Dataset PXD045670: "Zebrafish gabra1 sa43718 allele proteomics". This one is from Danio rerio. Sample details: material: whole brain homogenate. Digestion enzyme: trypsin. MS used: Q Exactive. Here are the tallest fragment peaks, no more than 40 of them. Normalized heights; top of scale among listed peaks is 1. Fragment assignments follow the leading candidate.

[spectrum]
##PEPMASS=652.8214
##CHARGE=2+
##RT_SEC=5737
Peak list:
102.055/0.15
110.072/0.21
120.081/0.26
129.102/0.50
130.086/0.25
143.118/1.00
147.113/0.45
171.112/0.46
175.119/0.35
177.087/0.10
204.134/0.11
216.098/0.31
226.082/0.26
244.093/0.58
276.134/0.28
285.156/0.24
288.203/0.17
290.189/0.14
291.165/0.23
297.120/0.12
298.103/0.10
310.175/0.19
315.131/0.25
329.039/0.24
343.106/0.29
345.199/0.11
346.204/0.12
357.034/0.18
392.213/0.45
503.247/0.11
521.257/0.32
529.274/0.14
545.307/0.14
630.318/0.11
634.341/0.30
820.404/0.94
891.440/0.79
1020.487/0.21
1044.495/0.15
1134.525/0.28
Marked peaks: 147.113 (y1 +K); 204.134 (y2 +G); 291.165 (y3 +S); 392.213 (y4 +T); 521.257 (y5 +E); 634.341 (y6 +I); 820.404 (y8 +GE); 891.440 (y9 +A); 1020.487 (y10 +E); 1134.525 (y11 +N); 171.112 (b2 +AV); 285.156 (b3 +N); 129.102 (y1-H2O); 130.086 (y1-NH3); 503.247 (y5-H2O); 143.118 (a2); 216.098 (NE-CO internal); 226.082 (NE-H2O internal); 244.093 (NE internal); 297.120 (NEA-H2O internal); 315.131 (NEA internal); 102.055 (imm(E))
Possible identities:
1. AVNEAGEIETSGK, probability 0.99
Calculated monoisotopic mass: 1303.6256 Da
Explained intensity: 72%
Cleavages seen: 10 of 12
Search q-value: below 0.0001
Order not shown by the fragments: A1-V2, G6-E7